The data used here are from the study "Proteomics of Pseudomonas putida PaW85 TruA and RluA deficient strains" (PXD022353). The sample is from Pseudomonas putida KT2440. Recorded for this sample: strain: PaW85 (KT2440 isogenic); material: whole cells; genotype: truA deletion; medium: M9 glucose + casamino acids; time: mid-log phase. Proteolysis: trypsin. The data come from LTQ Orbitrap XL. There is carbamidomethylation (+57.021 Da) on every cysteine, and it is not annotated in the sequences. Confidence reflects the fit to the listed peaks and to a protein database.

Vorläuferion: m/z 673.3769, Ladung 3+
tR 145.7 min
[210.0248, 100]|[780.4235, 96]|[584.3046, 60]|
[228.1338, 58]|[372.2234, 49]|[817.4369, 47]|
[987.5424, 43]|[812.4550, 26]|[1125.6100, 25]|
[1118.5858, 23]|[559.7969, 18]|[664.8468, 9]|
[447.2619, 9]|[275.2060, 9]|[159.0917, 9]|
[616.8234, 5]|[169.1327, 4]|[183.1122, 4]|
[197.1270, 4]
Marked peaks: y3+ +PQK (372.2234), y5+ +PD (584.3046), y7+ +PV (780.4235), y8++ +L (447.2619), b8+ (812.4550), b11+ +IEA (1125.6100), int. PV-CO (169.1327), int. PV (197.1270)
Rank 1: KVISTPADIEALPVPDPQK (confidence 90%)
Modifications: none | Formula: C91H152N22O29 | Theoretical neutral mass: 2017.1096 Da | Explained intensity: 46% | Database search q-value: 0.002 | Protein's organism: Pseudomonas putida | Stretches of unproven order: K1-D8, I9-A11, P13-V14, P15-D16, P17-K19